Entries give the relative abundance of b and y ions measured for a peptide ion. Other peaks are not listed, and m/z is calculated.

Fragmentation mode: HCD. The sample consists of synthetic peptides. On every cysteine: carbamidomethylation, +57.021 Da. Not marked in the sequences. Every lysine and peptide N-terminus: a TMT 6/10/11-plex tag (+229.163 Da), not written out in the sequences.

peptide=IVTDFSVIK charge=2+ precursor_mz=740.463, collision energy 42
1) (1137.672 14%) y8+
2) (1104.650 7%) b8+
3) (1038.603 16%) y7+
4) (991.566 13%) b7+
5) (937.556 10%) y6+
6) (892.498 40%) b6+
7) (822.529 26%) y5+
8) (805.466 21%) b5+
9) (675.460 22%) y4+
10) (658.397 71%) b4+
11) (588.428 18%) y3+
12) (543.370 13%) b3+
13) (489.360 48%) y2+
14) (442.323 40%) b2+
15) (376.276 87%) y1+
16) (343.254 100%) b1+

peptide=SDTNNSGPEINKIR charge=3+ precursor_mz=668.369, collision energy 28
1) (1155.705 8%) y8+
2) (1131.512 17%) b9+
3) (914.994 39%) b13++
4) (905.416 27%) b7+
5) (872.588 7%) y5+
6) (858.452 16%) b12++
7) (848.395 19%) b6+
8) (843.952 15%) y13++
9) (786.439 79%) y12++
10) (761.363 27%) b5+
11) (759.504 14%) y4+
12) (735.915 9%) y11++
13) (678.893 16%) y10++
14) (647.320 34%) b4+
15) (621.872 23%) y9++
16) (578.356 36%) y8++
17) (549.845 40%) y7++
18) (533.277 9%) b3+
19) (436.798 97%) y5++
20) (432.229 100%) b2+
21) (380.256 10%) y4++
22) (323.234 9%) y3++
23) (317.202 21%) b1+
24) (288.203 12%) y2+
25) (175.119 76%) y1+

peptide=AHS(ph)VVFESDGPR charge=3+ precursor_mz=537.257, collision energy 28
1) (1005.500 2%) y9+
2) (906.432 27%) y8+
3) (807.363 100%) y7+
4) (803.401 7%) b5+
5) (660.295 55%) y6+
6) (641.289 2%) b9++
7) (540.260 7%) b7++
8) (531.252 91%) y5+
9) (475.739 5%) b6++
10) (453.719 1%) y8++
11) (444.220 9%) y4+
12) (438.266 14%) b2+
13) (404.185 10%) y7++
14) (402.204 52%) b5++
15) (352.670 30%) b4++
16) (329.193 65%) y3+
17) (303.136 29%) b3++
18) (301.207 4%) b1+
19) (272.172 3%) y2+
20) (219.637 9%) b2++
21) (175.119 11%) y1+

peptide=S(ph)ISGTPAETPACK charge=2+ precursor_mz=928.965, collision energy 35
1) (1460.762 2%) y12+
2) (1347.678 7%) y11+
3) (1260.646 5%) y10+
4) (1203.624 3%) y9+
5) (1102.576 44%) y8+
6) (1005.524 4%) y7+
7) (934.487 9%) y6+
8) (805.444 27%) y5+
9) (755.354 3%) b5+
10) (704.396 100%) y4+
11) (654.306 2%) b4+
12) (607.344 6%) y3+
13) (551.792 4%) y8++
14) (536.306 26%) y2+
15) (397.169 22%) b1+
16) (376.276 30%) y1+

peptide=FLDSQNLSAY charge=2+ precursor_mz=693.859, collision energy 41
1) (1047.567 2%) b7+
2) (934.483 50%) b6+
3) (820.440 52%) b5+
4) (692.382 35%) b4+
5) (605.350 100%) b3+
6) (490.323 30%) b2+
7) (377.239 26%) b1+
8) (253.118 6%) y2+
9) (182.081 24%) y1+

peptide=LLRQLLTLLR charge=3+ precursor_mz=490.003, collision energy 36
1) (1067.714 12%) b7+
2) (856.561 24%) y7+
3) (728.503 18%) y6+
4) (647.445 29%) b9++
5) (615.419 47%) y5+
6) (590.903 76%) b8++
7) (534.361 59%) b7++
8) (502.335 47%) y4+
9) (483.837 29%) b6++
10) (456.338 24%) b2+
11) (401.287 12%) y3+
12) (370.753 6%) b4++
13) (343.254 18%) b1+
14) (306.723 47%) b3++
15) (175.119 100%) y1+

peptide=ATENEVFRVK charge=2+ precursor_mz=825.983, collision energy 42
1) (1350.758 18%) y9+
2) (1120.668 21%) y7+
3) (1020.520 11%) b7+
4) (873.452 38%) b6+
5) (774.383 66%) b5+
6) (645.341 27%) b4+
7) (631.445 14%) y3+
8) (588.814 19%) b8++
9) (560.837 12%) y7++
10) (531.298 29%) b3+
11) (475.344 40%) y2+
12) (402.255 29%) b2+
13) (376.276 100%) y1+
14) (301.207 61%) b1+

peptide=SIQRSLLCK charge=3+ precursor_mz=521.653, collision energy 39
1) (1027.646 4%) b7+
2) (914.562 3%) b6+
3) (849.507 19%) y5+
4) (762.474 15%) y4+
5) (649.390 48%) y3+
6) (623.879 11%) y8++
7) (594.342 10%) b8++
8) (567.337 8%) y7++
9) (558.345 18%) b3+
10) (536.306 100%) y2+
11) (514.327 9%) b7++
12) (503.307 5%) y6++
13) (457.785 8%) b6++
14) (430.286 30%) b2+
15) (425.257 3%) y5++
16) (401.243 11%) b5++
17) (376.276 39%) y1+
18) (357.727 26%) b4++
19) (325.199 5%) y3++
20) (317.202 12%) b1+
21) (268.657 6%) y2++

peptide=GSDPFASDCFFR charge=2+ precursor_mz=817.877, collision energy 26
1) (1460.635 3%) b11+
2) (1348.563 1%) y11+
3) (1313.567 3%) b10+
4) (1166.499 3%) b9+
5) (1146.504 74%) y9+
6) (1006.468 19%) b8+
7) (902.383 2%) y7+
8) (891.441 2%) b7+
9) (831.345 2%) y6+
10) (804.409 5%) b6+
11) (744.313 1%) y5+
12) (733.372 3%) b5+
13) (629.286 26%) y4+
14) (489.251 100%) b3+
15) (374.224 3%) b2+
16) (322.187 1%) y2+
17) (287.192 2%) b1+
18) (175.119 6%) y1+

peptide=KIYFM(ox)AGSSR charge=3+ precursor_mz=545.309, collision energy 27
1) (1047.493 6%) y9+
2) (730.405 16%) b9++
3) (686.889 19%) b8++
4) (643.373 18%) b7++
5) (624.277 9%) y6+
6) (614.862 16%) b6++
7) (587.428 8%) b1+
8) (579.343 31%) b5++
9) (505.826 62%) b4++
10) (477.242 23%) y5+
11) (432.291 100%) b3++
12) (406.204 10%) y4+
13) (350.760 81%) b2++
14) (349.183 3%) y3+
15) (312.642 2%) y6++
16) (294.218 58%) b1++
17) (262.151 5%) y2+
18) (175.119 52%) y1+

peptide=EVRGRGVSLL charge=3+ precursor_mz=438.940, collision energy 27
1) (701.430 2%) y7+
2) (592.359 6%) b9++
3) (535.817 4%) b8++
4) (478.804 100%) y9++
5) (429.269 4%) y8++
6) (414.256 2%) b5++
7) (359.213 48%) b1+
8) (332.218 1%) y3+
9) (307.695 4%) b3++
10) (245.186 4%) y2+
11) (132.102 18%) y1+

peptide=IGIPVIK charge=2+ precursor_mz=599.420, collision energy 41
1) (855.586 18%) y6+
2) (822.565 5%) b6+
3) (798.565 4%) y5+
4) (709.481 12%) b5+
5) (685.481 100%) y4+
6) (610.413 2%) b4+
7) (588.428 6%) y3+
8) (513.360 56%) b3+
9) (489.360 27%) y2+
10) (400.276 83%) b2+
11) (376.276 40%) y1+
12) (343.254 22%) b1+